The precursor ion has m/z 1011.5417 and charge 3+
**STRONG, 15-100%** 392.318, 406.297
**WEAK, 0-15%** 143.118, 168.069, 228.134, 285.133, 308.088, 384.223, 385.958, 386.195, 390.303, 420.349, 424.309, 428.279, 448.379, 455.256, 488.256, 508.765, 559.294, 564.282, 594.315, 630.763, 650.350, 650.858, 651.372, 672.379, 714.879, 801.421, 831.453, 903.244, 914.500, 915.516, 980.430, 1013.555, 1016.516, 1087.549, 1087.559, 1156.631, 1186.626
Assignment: (+57.02)-IGVGAPVYMAAVLEYLTAEILELAGNAAR 0.35
Neutral mass: 3031.603 Da
Matched peaks: {"a1": 143.118, "b2": 228.134, "b4": 384.223, "b5": 455.256, "y5": 488.256, "y6": 559.294, "b7": 651.372, "y7": 672.379, "y8": 801.421, "y9": 914.500, "b10": 1016.516, "b11": 1087.559, "y11": 1156.631, "b12": 1186.626}

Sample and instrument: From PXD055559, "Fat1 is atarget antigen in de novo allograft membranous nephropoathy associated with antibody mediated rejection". Origin (species): Homo sapiens. The sample: material: kidney allograft glomeruli (laser-microdissected, FFPE). The peptides result from digestion with trypsin. Measurements were performed with Q Exactive as the instrument.